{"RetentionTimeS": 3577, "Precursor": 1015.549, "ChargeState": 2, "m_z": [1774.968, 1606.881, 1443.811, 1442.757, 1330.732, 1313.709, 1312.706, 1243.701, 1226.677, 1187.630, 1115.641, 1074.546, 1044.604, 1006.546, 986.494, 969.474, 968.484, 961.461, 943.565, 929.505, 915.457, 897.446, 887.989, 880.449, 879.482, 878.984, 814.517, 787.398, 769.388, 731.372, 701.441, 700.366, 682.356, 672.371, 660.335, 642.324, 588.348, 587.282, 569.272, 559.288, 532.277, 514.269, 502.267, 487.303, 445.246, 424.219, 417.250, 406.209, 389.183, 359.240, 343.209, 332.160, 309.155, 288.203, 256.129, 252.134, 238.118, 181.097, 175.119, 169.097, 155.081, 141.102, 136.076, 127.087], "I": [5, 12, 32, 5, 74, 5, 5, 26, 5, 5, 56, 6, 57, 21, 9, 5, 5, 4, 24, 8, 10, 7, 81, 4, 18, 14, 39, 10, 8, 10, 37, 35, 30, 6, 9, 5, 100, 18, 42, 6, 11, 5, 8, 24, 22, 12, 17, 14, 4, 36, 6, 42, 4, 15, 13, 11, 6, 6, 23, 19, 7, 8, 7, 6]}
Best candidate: GPTPAYLSQATELITQALR
Match confidence: 99%
Formula: C90H148N24O29 | Theoretical neutral mass: 2029.0844 Da | Explained intensity: 88% | Bonds covered: 15 of 18 | Protein: Sorting nexin-15 (SNX15, Q9NRS6) | Location: 263-281 | Precursor neutral mass: 2029.083 Da | Residues the ladder does not order: G1-P2, P4-A5
Assignments: 175.119 y1, 288.203 y2, 359.240 y3, 487.303 y4, 588.348 y5, 814.517 y7, 943.565 y8, 1044.604 y9, 1115.641 y10, 1243.701 y11, 1330.732 y12, 1443.811 y13, 1606.881 y14, 1774.968 y16, 887.989 y16 2+, 155.081 b2, 256.129 b3, 424.219 b5, 587.282 b6, 700.366 b7, 787.398 b8, 915.457 b9, 986.494 b10, 1442.757 b14, 1226.677 y11-NH3, 1313.709 y12-NH3, 878.984 y16-H2O 2+, 879.482 y16-NH3 2+, 929.505 y17-H2O 2+, 238.118 b3-H2O, 406.209 b5-H2O, 569.272 b6-H2O, 682.356 b7-H2O, 769.388 b8-H2O, 897.446 b9-H2O, 968.484 b10-H2O, 969.474 b10-NH3, 127.087 a2, 559.288 a6, 672.371 a7, 1006.546 parent-H2O 2+, 141.102 internal-PA-CO, 169.097 internal-PA, 332.160 internal-PAY, 445.246 internal-PAYL, 532.277 internal-PAYLS, 660.335 internal-PAYLSQ, 136.076 imm. Y

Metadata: The sample was sourced from Homo sapiens. Fragmentation was done with HCD.